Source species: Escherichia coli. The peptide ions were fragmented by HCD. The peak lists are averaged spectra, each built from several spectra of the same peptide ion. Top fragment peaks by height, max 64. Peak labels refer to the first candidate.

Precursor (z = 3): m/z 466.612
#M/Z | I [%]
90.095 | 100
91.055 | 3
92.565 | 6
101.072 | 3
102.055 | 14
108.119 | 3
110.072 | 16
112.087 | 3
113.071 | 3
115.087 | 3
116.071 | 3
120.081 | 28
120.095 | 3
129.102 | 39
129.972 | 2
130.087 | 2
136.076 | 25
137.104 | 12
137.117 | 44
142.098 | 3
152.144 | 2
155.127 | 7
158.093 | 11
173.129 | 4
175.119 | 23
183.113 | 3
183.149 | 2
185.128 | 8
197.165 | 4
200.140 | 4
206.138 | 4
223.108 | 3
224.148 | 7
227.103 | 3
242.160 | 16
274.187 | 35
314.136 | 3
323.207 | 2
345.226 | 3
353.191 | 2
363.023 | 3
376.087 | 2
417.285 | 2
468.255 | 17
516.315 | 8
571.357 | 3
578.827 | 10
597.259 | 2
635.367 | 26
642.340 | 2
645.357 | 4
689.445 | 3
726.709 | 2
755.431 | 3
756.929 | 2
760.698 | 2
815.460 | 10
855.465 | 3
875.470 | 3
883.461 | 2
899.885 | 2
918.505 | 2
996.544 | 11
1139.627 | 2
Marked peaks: y(1) 175.12; y(2) 274.19; y(4) 516.32; y(5) 645.36; y(7) 815.46; y(10)(2+) 578.83; y(11)(2+) 635.37; y(1)-17 158.09; y(10)-17 1139.63; imm(E) 102.06; imm(R-17) 112.09
Candidates, best first:
1. KLNARGIELEVR - secure
Formula: C60H108N20O18
Calculated monoisotopic mass: 1396.8150 Da
Backbone bonds with an ion: 7 of 11
From protein: PTS system mannose-specific EIIAB component (manX, P69797)
Taxon: Escherichia coli
Order taken from the database: N3-R5, G6-I7, L9-E10